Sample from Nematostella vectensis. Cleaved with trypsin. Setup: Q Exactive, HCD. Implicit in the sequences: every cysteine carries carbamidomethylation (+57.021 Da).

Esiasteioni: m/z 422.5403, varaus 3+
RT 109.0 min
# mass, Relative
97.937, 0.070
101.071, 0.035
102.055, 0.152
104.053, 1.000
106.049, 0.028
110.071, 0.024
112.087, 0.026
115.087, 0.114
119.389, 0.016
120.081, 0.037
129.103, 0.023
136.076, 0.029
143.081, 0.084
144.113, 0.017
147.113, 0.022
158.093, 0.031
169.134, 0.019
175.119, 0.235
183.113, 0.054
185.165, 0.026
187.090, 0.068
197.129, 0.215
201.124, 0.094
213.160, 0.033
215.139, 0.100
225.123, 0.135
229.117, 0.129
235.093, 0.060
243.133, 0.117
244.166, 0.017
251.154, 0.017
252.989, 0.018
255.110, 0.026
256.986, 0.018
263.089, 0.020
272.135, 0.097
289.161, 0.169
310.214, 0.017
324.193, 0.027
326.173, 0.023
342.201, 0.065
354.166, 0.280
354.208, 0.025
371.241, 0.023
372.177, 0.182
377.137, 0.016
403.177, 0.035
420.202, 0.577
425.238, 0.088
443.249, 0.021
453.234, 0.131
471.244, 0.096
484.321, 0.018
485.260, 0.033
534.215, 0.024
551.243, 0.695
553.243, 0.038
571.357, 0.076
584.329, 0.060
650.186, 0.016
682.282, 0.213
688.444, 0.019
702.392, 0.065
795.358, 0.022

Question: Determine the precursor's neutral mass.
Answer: 1264.599 Da. Working: subtract the proton mass 1.00728 from the m/z, then multiply by 3.

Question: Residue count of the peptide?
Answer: Residues: 10.

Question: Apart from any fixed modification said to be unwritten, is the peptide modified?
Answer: No, there is none to report.

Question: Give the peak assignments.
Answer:
ion	m/z
y(1)	175.12
y(2)	289.16
y(3)	420.20
y(4)	551.24
y(5)	682.28
b(2)	243.13
b(3)	372.18
b(4)	471.24
b(5)	584.33
y(1)-NH3	158.09
y(2)-NH3	272.14
y(3)-NH3	403.18
y(4)-NH3	534.22
b(2)-H2O	225.12
b(3)-H2O	354.17
b(4)-H2O	453.23
a(1)	102.06
a(2)	215.14
a(4)	443.25
VL-CO internal	185.17
EV-CO internal	201.12
VL internal	213.16
EV internal	229.12
MM-CO internal	235.09
MM internal	263.09
LEV-H2O internal	324.19
LEV internal	342.20
imm(M)	104.05
imm(R-NH3)	112.09

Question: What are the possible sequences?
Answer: ELEVLMMMNR, probability 99%

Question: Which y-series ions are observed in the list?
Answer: y1, y2, y3, y4 and y5.

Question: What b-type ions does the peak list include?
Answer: b2, b3, b4 and b5.